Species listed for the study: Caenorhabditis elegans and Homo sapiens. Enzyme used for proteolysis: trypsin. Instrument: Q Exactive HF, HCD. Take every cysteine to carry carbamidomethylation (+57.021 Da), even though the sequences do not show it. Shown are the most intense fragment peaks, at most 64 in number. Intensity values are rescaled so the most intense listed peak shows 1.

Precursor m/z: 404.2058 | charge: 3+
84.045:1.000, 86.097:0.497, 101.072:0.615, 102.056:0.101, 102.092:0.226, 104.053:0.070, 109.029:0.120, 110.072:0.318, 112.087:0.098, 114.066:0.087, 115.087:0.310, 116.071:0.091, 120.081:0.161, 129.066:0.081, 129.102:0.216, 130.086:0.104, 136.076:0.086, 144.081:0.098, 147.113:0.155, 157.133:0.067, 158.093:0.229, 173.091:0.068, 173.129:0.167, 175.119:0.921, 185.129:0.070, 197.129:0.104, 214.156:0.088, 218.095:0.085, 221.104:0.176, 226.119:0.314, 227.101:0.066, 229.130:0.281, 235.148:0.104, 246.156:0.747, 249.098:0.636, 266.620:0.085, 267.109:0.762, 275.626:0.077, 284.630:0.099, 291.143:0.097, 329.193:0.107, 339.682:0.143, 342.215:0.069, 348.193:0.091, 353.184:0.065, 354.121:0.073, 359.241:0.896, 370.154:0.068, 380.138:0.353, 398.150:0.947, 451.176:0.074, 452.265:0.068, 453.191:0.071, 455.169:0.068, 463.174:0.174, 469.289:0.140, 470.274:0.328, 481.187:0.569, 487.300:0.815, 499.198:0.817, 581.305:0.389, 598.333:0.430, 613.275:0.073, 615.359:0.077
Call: EHMTPQQLAR [99%]
Modifications: none
Formula: C50H83N17O16S
Theoretical neutral mass: 1209.5924 Da
Precursor error: +2.6 ppm
Share of listed intensity explained: 74%
Cleavages seen: 8 of 9
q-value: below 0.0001
Protein: HIG1 domain-containing protein (CELE_M05D6.5, Q21524)
Protein's organism: Caenorhabditis elegans
Residues whose order the peaks leave open: E1-H2
Ions assigned: 84.045 Imm-E-H2O, 86.097 Imm-L/I, 101.072 Imm-Q, 102.056 a1, 104.053 Imm-M, 110.072 Imm-H, 112.087 Imm-R-NH3, 157.133 LA-CO internal, 158.093 y1-NH3, 175.119 y1, 185.129 LA internal, 226.119 PQ internal, 229.130 y2-NH3, 246.156 y2, 249.098 b2-H2O, 267.109 b2, 342.215 y3-NH3, 348.193 y6-NH3(2+), 359.241 y3, 370.154 a3, 380.138 b3-H2O, 398.150 b3, 469.289 y4-H2O, 470.274 y4-NH3, 481.187 b4-H2O, 487.300 y4, 499.198 b4, 598.333 y5-NH3, 615.359 y5